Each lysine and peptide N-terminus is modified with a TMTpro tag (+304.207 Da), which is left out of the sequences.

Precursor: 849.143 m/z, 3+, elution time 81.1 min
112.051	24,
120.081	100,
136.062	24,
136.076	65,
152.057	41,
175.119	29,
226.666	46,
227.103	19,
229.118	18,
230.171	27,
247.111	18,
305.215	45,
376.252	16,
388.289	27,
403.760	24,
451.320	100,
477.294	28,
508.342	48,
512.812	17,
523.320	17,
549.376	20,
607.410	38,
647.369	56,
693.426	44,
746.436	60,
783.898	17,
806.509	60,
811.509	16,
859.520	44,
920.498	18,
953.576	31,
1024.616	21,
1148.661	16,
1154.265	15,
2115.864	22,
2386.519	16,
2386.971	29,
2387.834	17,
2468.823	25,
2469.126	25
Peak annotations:
m/z 120.081: F immonium
m/z 305.215: tag ion
m/z 451.320: y1
m/z 508.342: y2
m/z 523.320: b2
m/z 607.410: y3
m/z 693.426: b4
m/z 806.509: b5
m/z 953.576: b6
m/z 1024.616: b7
Rank 1: FALGIFAINEAVESGDVGK, 90%
Formula: C104[13C]14H187N23[15N]4O34; Calculated monoisotopic mass: 2544.4085 Da; Bonds covered: 8 of 18; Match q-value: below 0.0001; Taxon: Homo sapiens; Residues whose order the peaks leave open: F1-A2, L3-G4, I8-D16

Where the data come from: Material from Homo sapiens was analysed. The proteins had been digested by trypsin. The spectra come from Orbitrap Exploris 480, and fragmentation was by HCD.